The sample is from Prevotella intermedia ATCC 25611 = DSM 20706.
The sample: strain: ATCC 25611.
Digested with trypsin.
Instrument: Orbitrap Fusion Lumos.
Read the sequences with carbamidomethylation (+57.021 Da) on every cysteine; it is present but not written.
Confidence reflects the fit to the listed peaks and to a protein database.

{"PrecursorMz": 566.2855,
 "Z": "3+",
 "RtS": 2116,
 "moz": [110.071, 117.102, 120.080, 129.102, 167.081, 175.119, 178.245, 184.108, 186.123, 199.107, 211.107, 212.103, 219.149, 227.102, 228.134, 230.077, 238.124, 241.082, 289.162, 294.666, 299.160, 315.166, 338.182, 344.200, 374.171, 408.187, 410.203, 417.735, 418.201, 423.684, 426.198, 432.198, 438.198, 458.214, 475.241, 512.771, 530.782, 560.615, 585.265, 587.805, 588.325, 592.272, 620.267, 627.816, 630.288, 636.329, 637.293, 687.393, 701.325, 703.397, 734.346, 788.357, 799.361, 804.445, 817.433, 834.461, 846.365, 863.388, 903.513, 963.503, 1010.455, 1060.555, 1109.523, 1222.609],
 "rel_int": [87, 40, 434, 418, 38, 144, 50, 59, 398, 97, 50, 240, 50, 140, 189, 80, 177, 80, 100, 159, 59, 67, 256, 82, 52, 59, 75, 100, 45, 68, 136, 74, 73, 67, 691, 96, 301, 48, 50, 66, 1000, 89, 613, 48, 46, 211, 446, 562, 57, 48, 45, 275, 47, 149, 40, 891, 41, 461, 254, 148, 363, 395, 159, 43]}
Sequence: (-17.03)-QEGKPNPEFVLHYR
Match probability: 99%
Modified residues: cyclisation to pyroglutamate on the N-terminus; Calculated monoisotopic mass: 1695.8369 Da; Share of listed intensity explained: 81%; Cleavages seen: 11 of 13; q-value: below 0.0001; Neutral mass: 1695.835 Da
What each peak is:
588.325 → y4
834.461 → y6
475.241 → y3
620.267 → b6-NH3
687.393 → y5
863.388 → b8
637.293 → b6
120.080 → imm(F)
186.123 → internal-GK
1060.555 → y8
1010.455 → b9
530.782 → y8++
338.182 → y2
212.103 → internal-PN
636.329 → y10++
238.124 → y3++
1109.523 → b10
294.666 → y4++
963.503 → y7
175.119 → y1
227.102 → internal-PE
426.198 → b4
417.735 → y6++
199.107 → internal-PE-CO
110.071 → imm(H)
344.200 → y5++
241.082 → b2
432.198 → b8++
438.198 → internal-PNPE
423.684 → b8-NH3++
315.166 → internal-EGK
458.214 → y3-NH3
587.805 → y9++
184.108 → internal-PN-CO
408.187 → b4-H2O
374.171 → internal-PEF
585.265 → internal-PNPEF
560.615 → precursor-NH3+++
627.816 → y10-NH3++
734.346 → b7
1222.609 → b11
846.365 → b8-NH3
817.433 → y6-NH3